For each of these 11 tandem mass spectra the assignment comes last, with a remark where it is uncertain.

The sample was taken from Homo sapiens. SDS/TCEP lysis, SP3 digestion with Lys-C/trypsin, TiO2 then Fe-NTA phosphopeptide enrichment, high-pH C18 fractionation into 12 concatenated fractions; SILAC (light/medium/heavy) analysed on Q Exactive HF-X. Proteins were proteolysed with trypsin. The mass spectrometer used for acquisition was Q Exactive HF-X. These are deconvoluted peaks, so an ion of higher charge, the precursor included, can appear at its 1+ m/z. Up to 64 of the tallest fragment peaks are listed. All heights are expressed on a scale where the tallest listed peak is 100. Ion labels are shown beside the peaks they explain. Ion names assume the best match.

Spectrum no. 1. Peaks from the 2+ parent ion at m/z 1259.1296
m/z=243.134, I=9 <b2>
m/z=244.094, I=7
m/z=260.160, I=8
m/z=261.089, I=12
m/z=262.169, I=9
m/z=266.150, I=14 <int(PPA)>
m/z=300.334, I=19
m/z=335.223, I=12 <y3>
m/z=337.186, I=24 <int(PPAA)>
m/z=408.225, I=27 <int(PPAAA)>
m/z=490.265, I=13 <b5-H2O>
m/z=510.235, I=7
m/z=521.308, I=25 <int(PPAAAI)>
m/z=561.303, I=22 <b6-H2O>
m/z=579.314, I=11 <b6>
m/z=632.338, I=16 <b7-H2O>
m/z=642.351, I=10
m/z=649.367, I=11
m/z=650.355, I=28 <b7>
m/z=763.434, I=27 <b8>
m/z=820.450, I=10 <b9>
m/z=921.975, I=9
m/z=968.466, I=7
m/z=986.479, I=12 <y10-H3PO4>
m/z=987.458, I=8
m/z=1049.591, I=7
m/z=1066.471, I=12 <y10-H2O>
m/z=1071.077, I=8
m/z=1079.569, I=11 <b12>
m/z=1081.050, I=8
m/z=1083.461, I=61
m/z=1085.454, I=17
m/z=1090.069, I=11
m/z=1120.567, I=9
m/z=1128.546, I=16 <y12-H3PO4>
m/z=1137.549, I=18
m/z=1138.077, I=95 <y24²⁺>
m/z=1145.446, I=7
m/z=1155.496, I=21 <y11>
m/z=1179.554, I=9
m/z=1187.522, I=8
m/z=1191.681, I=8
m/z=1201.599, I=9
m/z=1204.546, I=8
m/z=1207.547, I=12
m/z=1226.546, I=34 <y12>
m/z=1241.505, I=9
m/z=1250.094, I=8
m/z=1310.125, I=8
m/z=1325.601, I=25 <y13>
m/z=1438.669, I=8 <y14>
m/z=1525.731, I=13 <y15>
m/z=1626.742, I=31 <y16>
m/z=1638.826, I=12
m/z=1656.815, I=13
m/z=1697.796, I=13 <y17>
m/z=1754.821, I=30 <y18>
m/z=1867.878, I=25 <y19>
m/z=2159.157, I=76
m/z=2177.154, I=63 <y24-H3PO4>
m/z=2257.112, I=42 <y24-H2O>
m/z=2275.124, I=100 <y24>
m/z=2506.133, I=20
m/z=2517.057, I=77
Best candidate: ELPPAAAIGATSLVAAPHSSSSS[Phospho]PSK[Label:2H(4)] [35%]; or ELPPAAAIGATSLVAAPHS[Phospho]SSSSPSK[Label:2H(4)] [20%]; or ELPPAAAIGATSLVAAPHSS[Phospho]SSSPSK[Label:2H(4)] [15%]; or ELPPAAAIGATSLVAAPHSSS[Phospho]SSPSK[Label:2H(4)] [15%]
Same sequence; the site is what is uncertain.

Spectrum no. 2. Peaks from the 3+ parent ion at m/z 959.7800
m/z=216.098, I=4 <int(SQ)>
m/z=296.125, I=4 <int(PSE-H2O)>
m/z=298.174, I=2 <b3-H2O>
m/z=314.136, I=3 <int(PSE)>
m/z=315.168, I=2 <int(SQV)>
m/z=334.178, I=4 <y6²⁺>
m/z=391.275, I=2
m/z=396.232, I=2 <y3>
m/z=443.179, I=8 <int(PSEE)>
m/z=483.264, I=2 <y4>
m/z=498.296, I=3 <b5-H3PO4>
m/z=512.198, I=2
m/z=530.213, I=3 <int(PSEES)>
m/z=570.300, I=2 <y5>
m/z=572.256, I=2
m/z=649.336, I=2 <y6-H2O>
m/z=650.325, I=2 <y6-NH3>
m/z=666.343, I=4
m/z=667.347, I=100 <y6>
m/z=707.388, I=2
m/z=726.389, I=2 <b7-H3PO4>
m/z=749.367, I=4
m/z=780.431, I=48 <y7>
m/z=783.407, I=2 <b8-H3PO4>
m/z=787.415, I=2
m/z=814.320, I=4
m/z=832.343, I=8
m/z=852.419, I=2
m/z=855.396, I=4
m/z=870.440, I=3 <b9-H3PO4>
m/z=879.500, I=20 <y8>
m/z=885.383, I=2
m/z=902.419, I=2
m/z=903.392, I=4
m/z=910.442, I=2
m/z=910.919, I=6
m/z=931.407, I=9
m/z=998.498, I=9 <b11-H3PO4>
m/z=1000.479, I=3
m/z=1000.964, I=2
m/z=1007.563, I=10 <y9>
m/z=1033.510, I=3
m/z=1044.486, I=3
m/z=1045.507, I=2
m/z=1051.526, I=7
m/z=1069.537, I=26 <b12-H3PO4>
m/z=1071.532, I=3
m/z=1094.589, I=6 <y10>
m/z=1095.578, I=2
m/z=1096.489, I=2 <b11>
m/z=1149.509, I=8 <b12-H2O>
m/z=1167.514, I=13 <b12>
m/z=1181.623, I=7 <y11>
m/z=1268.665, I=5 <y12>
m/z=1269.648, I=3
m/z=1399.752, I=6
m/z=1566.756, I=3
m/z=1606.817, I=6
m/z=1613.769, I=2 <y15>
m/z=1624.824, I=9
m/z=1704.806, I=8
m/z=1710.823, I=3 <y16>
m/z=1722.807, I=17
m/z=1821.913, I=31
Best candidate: ITTLS[Phospho]PMGSGAAPSEESSSQVLPSSSQR[Label:13C(6)] [40%]; or ITT[Phospho]LSPMGSGAAPSEESSSQVLPSSSQR[Label:13C(6)] [30%]; or IT[Phospho]TLSPMGSGAAPSEESSSQVLPSSSQR[Label:13C(6)] [20%]; or ITTLSPMGS[Phospho]GAAPSEESSSQVLPSSSQR[Label:13C(6)] [5%]
Same sequence; the site is what is uncertain.

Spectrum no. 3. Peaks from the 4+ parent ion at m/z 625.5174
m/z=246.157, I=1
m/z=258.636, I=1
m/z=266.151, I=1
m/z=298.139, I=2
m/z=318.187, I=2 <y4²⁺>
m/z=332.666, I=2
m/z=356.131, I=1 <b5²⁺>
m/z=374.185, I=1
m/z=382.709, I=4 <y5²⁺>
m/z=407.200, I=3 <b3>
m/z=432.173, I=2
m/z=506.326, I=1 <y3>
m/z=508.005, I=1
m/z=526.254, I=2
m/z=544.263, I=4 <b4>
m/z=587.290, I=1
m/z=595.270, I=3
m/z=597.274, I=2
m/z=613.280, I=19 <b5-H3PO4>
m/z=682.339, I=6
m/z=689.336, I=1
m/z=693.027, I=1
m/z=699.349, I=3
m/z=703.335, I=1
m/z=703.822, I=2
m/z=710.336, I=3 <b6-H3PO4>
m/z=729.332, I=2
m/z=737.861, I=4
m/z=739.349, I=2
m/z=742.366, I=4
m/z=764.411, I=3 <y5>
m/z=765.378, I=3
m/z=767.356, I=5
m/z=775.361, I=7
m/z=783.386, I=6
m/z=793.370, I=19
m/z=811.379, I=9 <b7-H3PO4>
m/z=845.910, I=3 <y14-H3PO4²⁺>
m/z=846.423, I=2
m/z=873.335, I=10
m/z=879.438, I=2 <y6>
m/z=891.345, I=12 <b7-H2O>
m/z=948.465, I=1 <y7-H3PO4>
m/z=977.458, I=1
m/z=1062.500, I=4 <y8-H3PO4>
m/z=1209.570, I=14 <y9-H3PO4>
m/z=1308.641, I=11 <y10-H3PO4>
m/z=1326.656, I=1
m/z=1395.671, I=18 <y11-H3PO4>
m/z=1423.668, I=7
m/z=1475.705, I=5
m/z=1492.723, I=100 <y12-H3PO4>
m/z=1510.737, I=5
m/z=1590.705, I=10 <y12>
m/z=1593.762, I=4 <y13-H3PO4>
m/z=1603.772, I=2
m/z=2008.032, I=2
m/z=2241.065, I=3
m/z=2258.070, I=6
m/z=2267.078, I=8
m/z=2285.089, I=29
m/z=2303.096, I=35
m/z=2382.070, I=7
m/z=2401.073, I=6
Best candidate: ER[Label:13C(6)]DHS[Phospho]PTPSVFNS[Phospho]DEER[Label:13C(6)]YR[Label:13C(6)] [85%]; or ER[Label:13C(6)]DHS[Phospho]PTPS[Phospho]VFNSDEER[Label:13C(6)]YR[Label:13C(6)] [10%]
Same sequence; the site is what is uncertain.

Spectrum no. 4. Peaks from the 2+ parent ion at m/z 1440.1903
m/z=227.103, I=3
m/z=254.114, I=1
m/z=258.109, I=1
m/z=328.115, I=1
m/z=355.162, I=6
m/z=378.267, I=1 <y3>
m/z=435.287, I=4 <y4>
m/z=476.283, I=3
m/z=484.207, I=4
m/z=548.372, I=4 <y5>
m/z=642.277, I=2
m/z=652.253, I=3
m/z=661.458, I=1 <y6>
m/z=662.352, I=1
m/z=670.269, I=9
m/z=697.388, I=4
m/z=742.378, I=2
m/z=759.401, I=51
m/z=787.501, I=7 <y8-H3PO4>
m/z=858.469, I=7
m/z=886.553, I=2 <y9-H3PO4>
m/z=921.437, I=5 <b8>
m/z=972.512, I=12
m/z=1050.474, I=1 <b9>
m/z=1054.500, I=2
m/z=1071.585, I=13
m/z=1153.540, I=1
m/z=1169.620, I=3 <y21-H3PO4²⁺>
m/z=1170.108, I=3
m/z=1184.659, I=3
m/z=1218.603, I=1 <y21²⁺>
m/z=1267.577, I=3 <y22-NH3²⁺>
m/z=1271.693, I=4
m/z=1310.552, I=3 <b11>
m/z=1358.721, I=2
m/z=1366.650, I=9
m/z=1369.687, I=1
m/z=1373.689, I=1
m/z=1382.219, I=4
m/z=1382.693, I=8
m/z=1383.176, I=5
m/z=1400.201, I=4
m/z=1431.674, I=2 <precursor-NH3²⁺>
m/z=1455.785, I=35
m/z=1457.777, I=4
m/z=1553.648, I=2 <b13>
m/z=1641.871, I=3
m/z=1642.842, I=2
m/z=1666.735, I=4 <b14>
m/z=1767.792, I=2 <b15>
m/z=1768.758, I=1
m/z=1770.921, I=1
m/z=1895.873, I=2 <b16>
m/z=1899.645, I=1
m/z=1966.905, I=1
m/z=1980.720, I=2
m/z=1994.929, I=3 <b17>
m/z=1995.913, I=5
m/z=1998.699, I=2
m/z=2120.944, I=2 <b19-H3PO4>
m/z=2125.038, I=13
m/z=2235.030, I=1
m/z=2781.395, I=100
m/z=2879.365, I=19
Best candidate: ITNDAR[Label:13C(6)]EDEMEENLTQVGS[Phospho]ILGNLK[Label:2H(4)] [90%]

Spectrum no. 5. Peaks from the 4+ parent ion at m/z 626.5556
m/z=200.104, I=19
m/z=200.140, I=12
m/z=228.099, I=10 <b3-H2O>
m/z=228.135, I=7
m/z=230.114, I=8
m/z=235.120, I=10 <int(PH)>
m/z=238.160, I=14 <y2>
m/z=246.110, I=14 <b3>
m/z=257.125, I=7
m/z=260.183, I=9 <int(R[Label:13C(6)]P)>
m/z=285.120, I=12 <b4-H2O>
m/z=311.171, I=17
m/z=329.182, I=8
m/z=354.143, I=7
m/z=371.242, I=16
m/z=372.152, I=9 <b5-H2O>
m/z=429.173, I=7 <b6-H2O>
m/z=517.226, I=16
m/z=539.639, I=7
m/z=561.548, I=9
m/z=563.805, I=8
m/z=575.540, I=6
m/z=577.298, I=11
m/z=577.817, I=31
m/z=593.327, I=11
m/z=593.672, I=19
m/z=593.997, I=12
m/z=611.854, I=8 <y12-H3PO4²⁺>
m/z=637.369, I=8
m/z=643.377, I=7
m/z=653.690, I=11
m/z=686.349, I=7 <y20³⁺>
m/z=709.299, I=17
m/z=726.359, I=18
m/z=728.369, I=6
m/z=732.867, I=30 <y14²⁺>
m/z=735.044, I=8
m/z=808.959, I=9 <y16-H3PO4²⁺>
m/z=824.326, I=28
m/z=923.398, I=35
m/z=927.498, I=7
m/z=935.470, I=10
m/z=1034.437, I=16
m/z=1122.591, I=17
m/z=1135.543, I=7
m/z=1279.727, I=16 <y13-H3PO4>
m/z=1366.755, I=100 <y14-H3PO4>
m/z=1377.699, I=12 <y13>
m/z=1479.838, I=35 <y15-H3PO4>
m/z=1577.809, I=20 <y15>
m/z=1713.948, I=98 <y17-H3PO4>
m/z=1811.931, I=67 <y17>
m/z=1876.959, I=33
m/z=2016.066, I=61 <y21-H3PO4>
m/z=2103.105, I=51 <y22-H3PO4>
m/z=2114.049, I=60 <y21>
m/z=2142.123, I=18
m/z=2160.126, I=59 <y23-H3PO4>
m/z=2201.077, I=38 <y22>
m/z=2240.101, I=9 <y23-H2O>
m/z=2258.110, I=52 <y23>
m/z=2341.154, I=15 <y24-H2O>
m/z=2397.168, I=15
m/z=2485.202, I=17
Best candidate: SGTGSGGSTPHISGPGPGR[Label:13C(6)]PSS[Phospho]K[Label:2H(4)]EGR[Label:13C(6)] [60%]; or SGTGSGGSTPHISGPGPGR[Label:13C(6)]PS[Phospho]SK[Label:2H(4)]EGR[Label:13C(6)] [30%]
Same sequence; the site is what is uncertain.

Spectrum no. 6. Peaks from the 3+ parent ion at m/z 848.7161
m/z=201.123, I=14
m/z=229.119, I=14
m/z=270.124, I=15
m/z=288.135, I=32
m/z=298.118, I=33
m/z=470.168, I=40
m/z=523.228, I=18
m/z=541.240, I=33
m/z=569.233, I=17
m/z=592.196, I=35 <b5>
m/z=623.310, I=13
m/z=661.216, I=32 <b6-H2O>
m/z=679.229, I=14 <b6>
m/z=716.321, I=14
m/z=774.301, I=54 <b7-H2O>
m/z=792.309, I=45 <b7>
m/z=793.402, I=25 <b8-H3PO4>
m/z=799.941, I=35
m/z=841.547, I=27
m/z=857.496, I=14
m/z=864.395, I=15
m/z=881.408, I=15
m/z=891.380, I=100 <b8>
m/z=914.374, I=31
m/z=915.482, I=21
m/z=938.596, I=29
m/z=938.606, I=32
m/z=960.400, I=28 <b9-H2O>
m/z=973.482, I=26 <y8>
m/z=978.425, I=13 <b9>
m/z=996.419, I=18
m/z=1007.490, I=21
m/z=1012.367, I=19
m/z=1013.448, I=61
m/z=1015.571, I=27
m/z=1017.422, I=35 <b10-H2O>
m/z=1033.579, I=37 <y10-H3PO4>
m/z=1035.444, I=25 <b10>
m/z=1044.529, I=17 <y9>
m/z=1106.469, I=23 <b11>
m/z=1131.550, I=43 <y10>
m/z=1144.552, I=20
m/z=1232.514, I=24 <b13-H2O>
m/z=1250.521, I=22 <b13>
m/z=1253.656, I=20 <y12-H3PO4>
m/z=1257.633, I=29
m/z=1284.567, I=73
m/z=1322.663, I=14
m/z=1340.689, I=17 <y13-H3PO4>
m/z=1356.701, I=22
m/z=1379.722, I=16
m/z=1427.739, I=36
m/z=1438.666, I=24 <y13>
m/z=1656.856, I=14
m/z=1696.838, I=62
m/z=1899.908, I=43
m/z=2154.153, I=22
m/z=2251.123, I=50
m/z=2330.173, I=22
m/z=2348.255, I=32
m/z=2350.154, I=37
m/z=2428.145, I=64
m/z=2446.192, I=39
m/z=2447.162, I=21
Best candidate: HGS[Phospho]MVSLVSGASGYSATSTSS[Phospho]FK[Label:2H(4)]K[Label:2H(4)] [25%]; or HGS[Phospho]MVSLVSGASGYSATSTS[Phospho]SFK[Label:2H(4)]K[Label:2H(4)] [25%]; or HGS[Phospho]MVSLVSGASGYSATS[Phospho]TSSFK[Label:2H(4)]K[Label:2H(4)] [20%]; or HGS[Phospho]MVSLVSGASGYSATST[Phospho]SSFK[Label:2H(4)]K[Label:2H(4)] [15%]
Same sequence; the site is what is uncertain.

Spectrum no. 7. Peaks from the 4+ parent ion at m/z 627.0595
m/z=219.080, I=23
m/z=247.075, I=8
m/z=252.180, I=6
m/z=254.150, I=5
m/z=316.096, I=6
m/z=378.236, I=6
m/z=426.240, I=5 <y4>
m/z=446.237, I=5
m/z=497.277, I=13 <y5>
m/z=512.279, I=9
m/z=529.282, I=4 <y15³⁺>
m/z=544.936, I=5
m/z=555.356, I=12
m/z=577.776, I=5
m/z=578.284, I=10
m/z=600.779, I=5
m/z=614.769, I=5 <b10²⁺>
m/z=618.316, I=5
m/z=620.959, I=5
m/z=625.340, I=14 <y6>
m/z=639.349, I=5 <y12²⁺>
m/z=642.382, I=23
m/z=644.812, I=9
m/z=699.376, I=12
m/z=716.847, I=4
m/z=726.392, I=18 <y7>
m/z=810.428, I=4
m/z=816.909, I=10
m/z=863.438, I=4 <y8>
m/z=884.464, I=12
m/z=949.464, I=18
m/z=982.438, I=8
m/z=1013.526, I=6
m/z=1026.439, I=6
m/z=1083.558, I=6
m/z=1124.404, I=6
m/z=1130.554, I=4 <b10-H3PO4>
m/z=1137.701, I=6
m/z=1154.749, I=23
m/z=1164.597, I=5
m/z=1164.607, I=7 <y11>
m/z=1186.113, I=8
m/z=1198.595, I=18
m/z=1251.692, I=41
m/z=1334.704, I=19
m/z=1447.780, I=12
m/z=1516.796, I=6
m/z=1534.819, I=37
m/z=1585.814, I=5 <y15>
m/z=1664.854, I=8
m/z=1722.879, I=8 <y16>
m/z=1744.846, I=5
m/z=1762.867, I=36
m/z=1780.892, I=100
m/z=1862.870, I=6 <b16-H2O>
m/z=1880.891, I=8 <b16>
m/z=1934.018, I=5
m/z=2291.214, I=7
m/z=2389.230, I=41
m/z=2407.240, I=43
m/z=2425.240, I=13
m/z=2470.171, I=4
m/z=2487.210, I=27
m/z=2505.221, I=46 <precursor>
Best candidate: DR[Label:13C(6)]QS[Phospho]PLHGNHITISHTQATGSR[Label:13C(6)] [90%]

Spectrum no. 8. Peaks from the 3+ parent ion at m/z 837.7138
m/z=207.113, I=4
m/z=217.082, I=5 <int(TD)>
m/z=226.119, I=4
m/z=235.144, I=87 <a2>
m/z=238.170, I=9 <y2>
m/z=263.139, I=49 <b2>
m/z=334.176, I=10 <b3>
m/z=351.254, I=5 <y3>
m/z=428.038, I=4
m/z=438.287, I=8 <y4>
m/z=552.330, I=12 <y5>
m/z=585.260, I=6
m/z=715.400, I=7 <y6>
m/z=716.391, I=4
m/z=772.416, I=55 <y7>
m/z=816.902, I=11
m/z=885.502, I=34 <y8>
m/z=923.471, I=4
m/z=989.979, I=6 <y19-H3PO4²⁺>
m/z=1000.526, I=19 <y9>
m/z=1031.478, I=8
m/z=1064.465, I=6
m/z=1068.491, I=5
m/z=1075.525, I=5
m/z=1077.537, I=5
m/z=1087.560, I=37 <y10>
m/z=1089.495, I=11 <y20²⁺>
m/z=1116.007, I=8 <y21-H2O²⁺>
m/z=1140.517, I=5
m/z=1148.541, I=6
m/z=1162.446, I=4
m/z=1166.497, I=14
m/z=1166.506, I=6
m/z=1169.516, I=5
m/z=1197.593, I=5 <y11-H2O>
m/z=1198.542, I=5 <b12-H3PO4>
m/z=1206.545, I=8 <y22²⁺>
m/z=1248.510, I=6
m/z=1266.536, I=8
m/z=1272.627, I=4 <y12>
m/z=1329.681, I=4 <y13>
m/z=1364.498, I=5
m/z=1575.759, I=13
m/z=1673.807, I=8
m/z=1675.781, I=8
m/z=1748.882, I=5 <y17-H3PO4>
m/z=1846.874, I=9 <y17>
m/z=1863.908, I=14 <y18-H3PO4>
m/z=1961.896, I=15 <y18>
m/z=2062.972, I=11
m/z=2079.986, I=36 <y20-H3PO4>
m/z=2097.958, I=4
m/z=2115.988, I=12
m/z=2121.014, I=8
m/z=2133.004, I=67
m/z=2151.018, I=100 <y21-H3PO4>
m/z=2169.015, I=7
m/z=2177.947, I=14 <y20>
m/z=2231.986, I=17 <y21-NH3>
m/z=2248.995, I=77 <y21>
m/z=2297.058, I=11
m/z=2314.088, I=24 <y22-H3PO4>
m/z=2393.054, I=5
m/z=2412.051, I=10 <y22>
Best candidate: VYATDDR[Label:13C(6)]SS[Phospho]TGGQSDLGYNSLSK[Label:2H(4)] [40%]; or VYATDDR[Label:13C(6)]S[Phospho]STGGQSDLGYNSLSK[Label:2H(4)] [40%]; or VYATDDR[Label:13C(6)]SST[Phospho]GGQSDLGYNSLSK[Label:2H(4)] [20%]
Same sequence; the site is what is uncertain.

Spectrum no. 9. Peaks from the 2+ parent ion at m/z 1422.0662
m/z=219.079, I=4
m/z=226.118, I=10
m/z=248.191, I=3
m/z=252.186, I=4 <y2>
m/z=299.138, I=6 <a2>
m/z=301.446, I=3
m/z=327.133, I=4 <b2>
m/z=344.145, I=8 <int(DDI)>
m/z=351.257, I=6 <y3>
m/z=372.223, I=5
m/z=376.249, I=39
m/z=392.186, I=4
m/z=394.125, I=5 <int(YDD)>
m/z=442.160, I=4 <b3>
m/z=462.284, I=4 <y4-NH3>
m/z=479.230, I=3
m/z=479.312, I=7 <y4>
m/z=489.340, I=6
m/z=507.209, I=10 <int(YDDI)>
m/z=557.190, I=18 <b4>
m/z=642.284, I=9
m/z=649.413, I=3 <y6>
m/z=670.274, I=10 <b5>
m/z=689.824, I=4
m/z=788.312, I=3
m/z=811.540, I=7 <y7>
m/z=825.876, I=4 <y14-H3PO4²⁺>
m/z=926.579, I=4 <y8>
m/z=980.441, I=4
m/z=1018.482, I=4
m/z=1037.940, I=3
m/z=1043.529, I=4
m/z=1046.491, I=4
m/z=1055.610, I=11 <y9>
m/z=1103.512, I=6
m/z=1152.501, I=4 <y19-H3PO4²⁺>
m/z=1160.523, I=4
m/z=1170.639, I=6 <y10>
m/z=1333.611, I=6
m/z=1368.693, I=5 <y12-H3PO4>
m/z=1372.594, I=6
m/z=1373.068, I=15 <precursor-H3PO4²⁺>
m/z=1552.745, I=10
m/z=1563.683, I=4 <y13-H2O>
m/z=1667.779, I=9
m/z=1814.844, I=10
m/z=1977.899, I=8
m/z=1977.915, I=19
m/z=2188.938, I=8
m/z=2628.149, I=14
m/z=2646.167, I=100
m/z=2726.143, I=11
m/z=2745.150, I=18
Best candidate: YYDDIYFDS[Phospho]DS[Phospho]EDEDR[Label:13C(6)]AVQVTK[Label:2H(4)] [90%]; or YYDDIY[Phospho]FDSDS[Phospho]EDEDR[Label:13C(6)]AVQVTK[Label:2H(4)] [5%]
Same sequence; the site is what is uncertain.

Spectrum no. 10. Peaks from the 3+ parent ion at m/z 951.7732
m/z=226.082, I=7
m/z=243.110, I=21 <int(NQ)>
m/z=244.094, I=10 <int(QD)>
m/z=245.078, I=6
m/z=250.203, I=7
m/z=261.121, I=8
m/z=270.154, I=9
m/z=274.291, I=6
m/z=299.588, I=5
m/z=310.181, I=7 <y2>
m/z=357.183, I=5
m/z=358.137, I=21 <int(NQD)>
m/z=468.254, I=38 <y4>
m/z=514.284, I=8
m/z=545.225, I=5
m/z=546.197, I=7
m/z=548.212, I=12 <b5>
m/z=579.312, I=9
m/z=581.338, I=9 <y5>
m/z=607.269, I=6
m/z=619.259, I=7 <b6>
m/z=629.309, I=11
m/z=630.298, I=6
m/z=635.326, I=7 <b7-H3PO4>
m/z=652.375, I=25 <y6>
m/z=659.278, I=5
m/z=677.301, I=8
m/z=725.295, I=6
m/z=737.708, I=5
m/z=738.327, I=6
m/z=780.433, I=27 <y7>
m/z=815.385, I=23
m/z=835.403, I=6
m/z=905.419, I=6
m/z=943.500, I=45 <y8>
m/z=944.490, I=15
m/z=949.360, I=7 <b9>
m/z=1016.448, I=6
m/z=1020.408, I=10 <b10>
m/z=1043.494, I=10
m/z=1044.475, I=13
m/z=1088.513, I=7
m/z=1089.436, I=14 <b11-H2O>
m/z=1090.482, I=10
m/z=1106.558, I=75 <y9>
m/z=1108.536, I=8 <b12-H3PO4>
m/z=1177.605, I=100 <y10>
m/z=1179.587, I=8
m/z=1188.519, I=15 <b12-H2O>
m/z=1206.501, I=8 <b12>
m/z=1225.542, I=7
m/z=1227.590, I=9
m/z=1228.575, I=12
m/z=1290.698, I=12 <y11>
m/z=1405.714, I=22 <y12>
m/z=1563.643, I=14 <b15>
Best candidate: SPS[Phospho]PVANTDASVNQDIAYYQALSAER[Label:13C(6)] [50%]; or S[Phospho]PSPVANTDASVNQDIAYYQALSAER[Label:13C(6)] [50%]
Same sequence; the site is what is uncertain.

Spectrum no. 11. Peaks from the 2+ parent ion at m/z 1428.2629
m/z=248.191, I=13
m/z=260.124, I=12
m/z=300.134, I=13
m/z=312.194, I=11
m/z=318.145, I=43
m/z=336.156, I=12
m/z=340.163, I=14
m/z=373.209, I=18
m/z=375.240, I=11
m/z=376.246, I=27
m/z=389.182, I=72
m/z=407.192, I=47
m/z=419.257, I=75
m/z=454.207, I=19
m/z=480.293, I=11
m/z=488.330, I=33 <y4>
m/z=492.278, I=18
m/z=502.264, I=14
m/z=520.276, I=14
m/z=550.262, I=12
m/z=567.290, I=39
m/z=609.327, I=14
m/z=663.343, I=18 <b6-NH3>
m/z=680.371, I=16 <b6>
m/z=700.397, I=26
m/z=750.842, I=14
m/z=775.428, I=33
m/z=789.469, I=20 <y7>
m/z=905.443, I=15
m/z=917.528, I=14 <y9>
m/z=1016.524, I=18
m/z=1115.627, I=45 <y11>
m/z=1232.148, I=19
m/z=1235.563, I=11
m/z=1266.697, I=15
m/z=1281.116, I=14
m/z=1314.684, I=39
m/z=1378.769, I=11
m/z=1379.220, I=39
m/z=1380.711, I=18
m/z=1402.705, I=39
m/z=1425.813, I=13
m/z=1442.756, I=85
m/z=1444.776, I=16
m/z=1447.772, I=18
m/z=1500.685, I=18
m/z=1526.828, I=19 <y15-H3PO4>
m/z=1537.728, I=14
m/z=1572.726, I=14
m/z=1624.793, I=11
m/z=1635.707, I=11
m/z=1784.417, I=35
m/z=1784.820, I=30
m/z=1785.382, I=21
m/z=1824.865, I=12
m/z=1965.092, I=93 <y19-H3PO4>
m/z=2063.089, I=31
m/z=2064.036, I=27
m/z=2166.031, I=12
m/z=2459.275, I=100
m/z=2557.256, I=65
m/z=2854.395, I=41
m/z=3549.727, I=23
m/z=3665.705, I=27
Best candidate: LLPNQNLPLDITLQS[Phospho]PTGAGPFPPIR[Label:13C(6)] [90%]